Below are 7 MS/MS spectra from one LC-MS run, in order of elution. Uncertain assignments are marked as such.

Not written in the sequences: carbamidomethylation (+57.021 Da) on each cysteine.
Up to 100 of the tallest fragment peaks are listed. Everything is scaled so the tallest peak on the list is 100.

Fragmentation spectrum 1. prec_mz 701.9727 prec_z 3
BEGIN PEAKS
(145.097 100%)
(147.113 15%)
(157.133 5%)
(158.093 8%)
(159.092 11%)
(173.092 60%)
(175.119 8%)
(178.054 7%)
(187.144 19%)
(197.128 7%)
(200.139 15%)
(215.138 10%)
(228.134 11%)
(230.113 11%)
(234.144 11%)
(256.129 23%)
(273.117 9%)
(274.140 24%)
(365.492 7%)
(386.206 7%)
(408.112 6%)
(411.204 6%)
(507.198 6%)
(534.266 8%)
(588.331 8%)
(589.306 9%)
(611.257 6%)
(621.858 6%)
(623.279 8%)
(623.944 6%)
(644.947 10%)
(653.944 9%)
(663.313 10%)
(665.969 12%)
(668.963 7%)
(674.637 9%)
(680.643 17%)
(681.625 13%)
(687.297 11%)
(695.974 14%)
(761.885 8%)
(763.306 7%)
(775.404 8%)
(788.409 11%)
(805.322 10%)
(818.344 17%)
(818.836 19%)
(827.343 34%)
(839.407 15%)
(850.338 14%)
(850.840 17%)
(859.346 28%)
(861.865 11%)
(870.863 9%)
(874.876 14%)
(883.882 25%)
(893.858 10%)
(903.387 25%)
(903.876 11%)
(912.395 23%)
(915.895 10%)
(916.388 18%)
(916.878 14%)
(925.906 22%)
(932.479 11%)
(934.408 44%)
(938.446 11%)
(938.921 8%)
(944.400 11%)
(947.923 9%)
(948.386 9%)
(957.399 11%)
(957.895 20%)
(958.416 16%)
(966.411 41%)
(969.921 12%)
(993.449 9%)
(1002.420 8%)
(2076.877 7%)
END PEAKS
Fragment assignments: 147.113: y(1) +K, 234.144: y(2) +S, 534.266: y(4) +WN, 916.388: y(7) +SKE(+37.95), 859.346: y(13)^2+, 915.895: y(14)^2+ +I, 966.411: y(15)^2+ +T, 173.092: b(2) +TA, 274.140: b(3) +T, 507.198: y(8)-17^2+, 827.343: y(13)-64^2+, 850.338: y(13)-18^2+, 850.840: y(13)-17^2+, 883.882: y(14)-64^2+, 934.408: y(15)-64^2+, 957.399: y(15)-18^2+, 957.895: y(15)-17^2+, 256.129: b(3)-18, 145.097: a(2), 680.643: precursor-64^3+, 695.974: precursor-18^3+, 159.092: W immonium
Proposed sequence: TATIYM(+15.99)TFENSKEWNSK, carrying a calcium ion in place of two protons (+37.947 Da) at an undetermined site [40%]

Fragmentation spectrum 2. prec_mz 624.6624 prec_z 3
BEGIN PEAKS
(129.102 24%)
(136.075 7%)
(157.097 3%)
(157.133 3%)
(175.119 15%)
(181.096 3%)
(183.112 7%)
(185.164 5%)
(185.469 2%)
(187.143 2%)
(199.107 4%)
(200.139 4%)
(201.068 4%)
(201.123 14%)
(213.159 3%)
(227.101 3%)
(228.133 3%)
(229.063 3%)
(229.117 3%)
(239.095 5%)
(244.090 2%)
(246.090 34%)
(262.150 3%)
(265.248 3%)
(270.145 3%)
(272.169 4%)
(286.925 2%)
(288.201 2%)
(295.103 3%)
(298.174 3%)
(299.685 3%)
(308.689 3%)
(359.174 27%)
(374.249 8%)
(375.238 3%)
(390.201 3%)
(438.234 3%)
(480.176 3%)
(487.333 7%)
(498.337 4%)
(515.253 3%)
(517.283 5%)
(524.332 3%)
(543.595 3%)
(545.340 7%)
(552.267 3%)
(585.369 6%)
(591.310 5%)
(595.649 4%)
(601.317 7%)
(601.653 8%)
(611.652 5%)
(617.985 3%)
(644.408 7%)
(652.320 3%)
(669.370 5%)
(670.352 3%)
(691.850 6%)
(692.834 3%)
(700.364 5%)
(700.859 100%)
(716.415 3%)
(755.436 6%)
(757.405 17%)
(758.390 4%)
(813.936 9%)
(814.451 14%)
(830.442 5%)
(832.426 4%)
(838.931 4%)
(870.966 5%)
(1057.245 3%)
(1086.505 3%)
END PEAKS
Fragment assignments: 175.119: y(1) +R, 181.096: y(3)^2+ +GE, 517.283: y(4) +R, 552.267: y(9)^2+, 700.859: y(12)^2+ +PTV, 757.405: y(13)^2+ +I, 813.936: y(14)^2+ +L, 870.966: y(15)^2+ +N, 246.090: b(2) +MN, 359.174: b(3) +L, 670.352: b(6) +IPT, 1086.505: y(9)-17, 691.850: y(12)-18^2+, 229.063: b(2)-17, 183.112: internal TV-18, 185.164: internal VI-28, 199.107: internal PT, 200.139: internal NL-28, 201.123: internal TV, 213.159: internal VI, 228.133: internal NL, 298.174: internal PTV
Proposed sequence: MNLIPTVIEQTN(+0.98)RGER [80%]; MNLIPTVIEQ(+0.98)TNRGER [20%]

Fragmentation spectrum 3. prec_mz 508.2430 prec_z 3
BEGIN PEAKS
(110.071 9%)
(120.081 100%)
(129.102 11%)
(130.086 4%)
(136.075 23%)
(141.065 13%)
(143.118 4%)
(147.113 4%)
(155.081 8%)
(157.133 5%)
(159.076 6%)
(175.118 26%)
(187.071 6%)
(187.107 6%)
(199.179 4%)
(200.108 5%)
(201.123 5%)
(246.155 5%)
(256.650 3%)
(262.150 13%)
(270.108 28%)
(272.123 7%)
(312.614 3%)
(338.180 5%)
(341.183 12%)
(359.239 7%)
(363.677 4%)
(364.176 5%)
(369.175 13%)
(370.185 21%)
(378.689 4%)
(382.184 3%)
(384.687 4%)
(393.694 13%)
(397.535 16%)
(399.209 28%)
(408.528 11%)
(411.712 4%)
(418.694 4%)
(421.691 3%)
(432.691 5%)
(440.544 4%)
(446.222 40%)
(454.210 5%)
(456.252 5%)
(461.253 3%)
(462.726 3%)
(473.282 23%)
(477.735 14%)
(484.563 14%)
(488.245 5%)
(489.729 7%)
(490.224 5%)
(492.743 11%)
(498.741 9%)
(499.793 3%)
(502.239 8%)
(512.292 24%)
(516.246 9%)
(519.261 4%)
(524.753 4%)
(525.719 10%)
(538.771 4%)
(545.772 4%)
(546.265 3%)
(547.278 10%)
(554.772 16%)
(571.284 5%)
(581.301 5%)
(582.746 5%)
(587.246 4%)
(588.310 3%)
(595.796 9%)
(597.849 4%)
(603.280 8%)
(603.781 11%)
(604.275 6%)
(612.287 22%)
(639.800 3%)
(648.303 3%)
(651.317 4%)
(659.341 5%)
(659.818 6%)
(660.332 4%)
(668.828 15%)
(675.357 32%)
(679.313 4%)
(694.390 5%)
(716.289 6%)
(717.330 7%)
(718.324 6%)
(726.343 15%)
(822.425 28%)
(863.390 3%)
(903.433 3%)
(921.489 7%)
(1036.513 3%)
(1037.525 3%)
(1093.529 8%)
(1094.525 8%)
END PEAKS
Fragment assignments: none made
Proposed sequence: no confident match

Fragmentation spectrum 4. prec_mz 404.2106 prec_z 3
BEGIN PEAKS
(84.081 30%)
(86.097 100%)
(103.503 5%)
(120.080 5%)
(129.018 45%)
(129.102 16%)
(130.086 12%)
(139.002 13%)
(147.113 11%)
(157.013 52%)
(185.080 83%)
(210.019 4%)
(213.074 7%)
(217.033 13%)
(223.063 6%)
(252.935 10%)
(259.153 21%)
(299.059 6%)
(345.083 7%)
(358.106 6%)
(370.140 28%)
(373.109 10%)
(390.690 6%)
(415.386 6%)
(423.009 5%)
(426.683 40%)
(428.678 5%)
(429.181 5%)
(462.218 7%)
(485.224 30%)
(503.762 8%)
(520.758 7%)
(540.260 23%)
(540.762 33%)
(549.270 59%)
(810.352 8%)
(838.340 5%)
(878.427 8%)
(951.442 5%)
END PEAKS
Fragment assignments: 147.113: y(1) +K, 520.758: y(9)^2+, 549.270: y(10)^2+ +G, 951.442: b(9), 129.102: y(1)-18, 130.086: y(1)-17, 540.260: y(10)-18^2+, 540.762: y(10)-17^2+, 84.081: K-17 immonium, 86.097: L/I immonium
Proposed sequence: IGCAIAIDVLK with a calcium ion in place of two protons (+37.947 Da) (unlocalised) [40%]

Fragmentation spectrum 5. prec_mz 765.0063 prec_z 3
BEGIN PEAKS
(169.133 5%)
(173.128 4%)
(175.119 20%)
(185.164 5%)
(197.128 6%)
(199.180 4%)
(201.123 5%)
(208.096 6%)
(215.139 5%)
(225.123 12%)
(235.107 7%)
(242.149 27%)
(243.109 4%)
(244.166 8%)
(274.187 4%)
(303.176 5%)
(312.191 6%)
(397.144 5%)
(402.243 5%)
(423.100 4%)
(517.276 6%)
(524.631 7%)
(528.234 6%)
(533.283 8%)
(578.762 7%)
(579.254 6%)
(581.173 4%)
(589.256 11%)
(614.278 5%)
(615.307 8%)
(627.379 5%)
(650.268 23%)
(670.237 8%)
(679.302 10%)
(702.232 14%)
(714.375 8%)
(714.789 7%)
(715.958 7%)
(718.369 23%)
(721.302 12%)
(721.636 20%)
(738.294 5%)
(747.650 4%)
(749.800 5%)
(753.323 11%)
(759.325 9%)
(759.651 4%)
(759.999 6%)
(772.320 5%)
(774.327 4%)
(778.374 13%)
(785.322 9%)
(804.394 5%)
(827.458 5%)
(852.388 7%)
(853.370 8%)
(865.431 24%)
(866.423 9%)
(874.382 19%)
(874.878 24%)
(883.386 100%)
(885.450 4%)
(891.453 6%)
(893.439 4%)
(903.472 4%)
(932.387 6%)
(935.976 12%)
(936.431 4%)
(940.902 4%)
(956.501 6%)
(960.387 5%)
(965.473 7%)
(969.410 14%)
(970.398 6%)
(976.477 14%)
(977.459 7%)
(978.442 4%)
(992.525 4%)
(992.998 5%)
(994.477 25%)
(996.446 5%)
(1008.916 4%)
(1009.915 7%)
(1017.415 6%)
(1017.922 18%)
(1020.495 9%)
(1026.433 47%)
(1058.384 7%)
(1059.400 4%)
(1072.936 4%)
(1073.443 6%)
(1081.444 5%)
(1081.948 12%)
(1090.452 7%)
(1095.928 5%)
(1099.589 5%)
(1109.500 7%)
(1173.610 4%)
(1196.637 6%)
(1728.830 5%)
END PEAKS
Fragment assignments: 175.119: y(1) +R, 303.176: y(2) +Q, 402.243: y(3) +V, 533.283: y(4) +M, 718.369: y(6) +GQ, 865.431: y(7) +F, 994.477: y(8) +E, 721.302: y(11)^2+ +FFD(+37.95), 749.800: y(12)^2+ +G, 785.322: y(13)^2+ +A, 883.386: y(15)^2+ +PV, 940.902: y(16)^2+ +D, 969.410: y(17)^2+ +G, 1026.433: y(18)^2+ +N, 1090.452: y(19)^2+ +Q, 242.149: b(2) +IQ, 528.234: b(5) +NGD, 976.477: y(8)-18, 977.459: y(8)-17, 874.382: y(15)-18^2+, 874.878: y(15)-17^2+, 932.387: y(16)-17^2+, 1017.415: y(18)-18^2+, 1017.922: y(18)-17^2+, 1081.444: y(19)-18^2+, 1081.948: y(19)-17^2+, 225.123: b(2)-17, 778.374: b(8)-17, 759.325: precursor-17^3+, 169.133: internal PV-28, 197.128: internal PV, 243.109: internal QN
Proposed sequence: IQNGDPVAGFFDEFGQMVQR with a calcium ion in place of two protons (+37.947 Da); the site is not settled [90%]

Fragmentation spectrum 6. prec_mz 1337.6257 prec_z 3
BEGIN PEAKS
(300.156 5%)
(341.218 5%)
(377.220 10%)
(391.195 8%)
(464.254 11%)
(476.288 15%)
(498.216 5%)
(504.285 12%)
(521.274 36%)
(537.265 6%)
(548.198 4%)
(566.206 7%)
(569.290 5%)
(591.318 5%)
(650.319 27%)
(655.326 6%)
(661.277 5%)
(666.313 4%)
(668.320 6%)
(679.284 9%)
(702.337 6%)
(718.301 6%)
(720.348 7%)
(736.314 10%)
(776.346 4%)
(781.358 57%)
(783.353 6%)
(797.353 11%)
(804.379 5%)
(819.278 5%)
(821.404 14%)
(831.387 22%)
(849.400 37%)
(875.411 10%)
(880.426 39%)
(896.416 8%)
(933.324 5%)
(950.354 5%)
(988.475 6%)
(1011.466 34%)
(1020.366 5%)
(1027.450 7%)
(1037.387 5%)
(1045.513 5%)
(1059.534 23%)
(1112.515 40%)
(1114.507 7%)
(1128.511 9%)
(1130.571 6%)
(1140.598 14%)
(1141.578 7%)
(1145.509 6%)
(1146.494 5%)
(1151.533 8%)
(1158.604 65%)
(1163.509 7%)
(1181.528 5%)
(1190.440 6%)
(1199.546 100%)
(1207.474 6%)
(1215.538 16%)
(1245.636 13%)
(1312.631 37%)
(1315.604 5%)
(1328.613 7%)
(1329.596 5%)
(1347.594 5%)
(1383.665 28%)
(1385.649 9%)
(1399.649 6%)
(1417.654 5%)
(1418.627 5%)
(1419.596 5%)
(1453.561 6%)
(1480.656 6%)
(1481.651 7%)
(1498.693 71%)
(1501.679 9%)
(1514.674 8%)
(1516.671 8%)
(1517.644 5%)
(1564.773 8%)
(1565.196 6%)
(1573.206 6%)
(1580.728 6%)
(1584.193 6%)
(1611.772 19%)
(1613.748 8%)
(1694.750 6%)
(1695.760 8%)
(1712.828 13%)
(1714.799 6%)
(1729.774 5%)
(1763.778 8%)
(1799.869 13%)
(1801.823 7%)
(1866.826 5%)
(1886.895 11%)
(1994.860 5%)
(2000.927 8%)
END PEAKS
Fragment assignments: 377.220: y(3) +MVK, 464.254: y(4) +S, 521.274: y(5) +G, 650.319: y(6) +E, 781.358: y(7) +M, 880.426: y(8) +V, 1011.466: y(9) +M, 1112.515: y(10) +T, 1199.546: y(11) +S, 1312.631: y(12) +L, 1383.665: y(13) +A, 1498.693: y(14) +D, 1611.772: y(15) +I, 1712.828: y(16) +T, 1799.869: y(17) +S, 1886.895: y(18) +S, 2000.927: y(19) +N, 1418.627: y(27)^2+, 341.218: b(4), 504.285: b(5) +Y, 591.318: b(6) +S, 849.400: b(8) +EE, 1181.528: y(11)-18, 831.387: b(8)-18, 476.288: a(5), 821.404: a(8), 300.156: internal IDA
Proposed sequence: GILGYSEEP(+15.99)LVSGDYNGNQNSSTIDALSTMVMEGSMVK isolated at M+1 [90%]
Order not shown by the fragments: G1-G4, P9-V11, S12-Q19, M36-K38

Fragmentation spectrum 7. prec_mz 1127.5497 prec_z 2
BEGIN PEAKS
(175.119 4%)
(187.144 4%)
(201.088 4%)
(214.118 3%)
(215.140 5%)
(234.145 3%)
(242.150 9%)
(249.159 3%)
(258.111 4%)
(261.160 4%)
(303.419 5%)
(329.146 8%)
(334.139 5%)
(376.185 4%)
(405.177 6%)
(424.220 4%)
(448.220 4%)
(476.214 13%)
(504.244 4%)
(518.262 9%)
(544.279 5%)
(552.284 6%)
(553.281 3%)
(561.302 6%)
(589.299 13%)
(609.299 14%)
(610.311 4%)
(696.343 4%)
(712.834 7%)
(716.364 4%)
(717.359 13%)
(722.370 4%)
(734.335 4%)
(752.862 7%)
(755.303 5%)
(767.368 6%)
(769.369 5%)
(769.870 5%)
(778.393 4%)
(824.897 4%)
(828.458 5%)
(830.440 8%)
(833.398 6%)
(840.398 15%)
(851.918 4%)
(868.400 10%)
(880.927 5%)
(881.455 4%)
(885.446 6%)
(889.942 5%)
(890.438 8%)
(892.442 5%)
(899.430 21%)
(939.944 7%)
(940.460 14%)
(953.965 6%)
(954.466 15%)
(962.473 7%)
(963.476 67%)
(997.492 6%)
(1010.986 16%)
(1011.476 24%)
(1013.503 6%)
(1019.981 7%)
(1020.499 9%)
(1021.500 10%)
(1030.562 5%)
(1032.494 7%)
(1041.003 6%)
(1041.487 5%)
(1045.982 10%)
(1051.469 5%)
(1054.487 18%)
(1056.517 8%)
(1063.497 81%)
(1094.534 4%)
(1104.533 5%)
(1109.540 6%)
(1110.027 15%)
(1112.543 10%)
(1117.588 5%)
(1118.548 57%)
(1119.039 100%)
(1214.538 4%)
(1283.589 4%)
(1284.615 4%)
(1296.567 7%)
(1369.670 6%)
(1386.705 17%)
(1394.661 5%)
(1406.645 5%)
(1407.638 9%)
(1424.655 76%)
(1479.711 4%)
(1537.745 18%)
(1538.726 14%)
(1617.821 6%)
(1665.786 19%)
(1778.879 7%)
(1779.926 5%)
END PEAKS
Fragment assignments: none made
Proposed sequence: not identified

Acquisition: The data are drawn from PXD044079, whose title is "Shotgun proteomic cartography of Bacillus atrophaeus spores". Taxonomy: Bacillus atrophaeus ATCC 9372. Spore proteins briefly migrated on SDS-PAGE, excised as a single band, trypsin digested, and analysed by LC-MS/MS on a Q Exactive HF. Experimental condition: strain: ATCC 9372; material: spores; extract: SDS-PAGE single band, trypsin digest. Digest: trypsin. Acquisition instrument: Q Exactive HF.